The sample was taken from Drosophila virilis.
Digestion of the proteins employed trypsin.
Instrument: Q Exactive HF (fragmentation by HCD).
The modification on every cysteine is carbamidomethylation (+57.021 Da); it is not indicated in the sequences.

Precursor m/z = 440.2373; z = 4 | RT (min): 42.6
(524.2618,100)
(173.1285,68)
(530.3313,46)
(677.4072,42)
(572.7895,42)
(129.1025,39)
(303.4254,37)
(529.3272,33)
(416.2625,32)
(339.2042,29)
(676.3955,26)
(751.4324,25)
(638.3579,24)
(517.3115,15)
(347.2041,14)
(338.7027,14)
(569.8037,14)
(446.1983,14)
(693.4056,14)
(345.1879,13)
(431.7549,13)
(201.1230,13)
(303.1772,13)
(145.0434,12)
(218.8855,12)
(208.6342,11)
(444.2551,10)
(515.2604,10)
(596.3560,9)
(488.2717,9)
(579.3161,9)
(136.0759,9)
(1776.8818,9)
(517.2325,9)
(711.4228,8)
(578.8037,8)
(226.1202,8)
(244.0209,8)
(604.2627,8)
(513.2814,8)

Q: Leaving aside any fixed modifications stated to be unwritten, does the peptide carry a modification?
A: No modifications to list.

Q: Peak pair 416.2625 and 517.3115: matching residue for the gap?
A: Here the gap is 101.0490, a match for threonine (T) with its residue mass of 101.0477.

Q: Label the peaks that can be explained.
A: b10^2+ 524.2618 | b11^2+ 572.7895 | y3 416.2625 | y4 517.3115 | y6-H2O^2+ 347.2041 | y10-H2O^2+ 569.8037 | internal-SSRD 446.1983 | y6-H2O 693.4056 | b3 345.1879 | y2 303.1772 | y3^2+ 208.6342 | b4 444.2551 | b10-H2O^2+ 515.2604 | y5-H2O 596.3560 | y6 711.4228 | y10^2+ 578.8037 | b5-H2O 513.2814

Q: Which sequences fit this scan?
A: SRTVSASSRDPPTLQR - 0.99

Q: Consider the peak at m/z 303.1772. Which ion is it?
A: The peak at m/z 303.1772 comes from y2, that is, the last 2 residues (QR), charge 1+.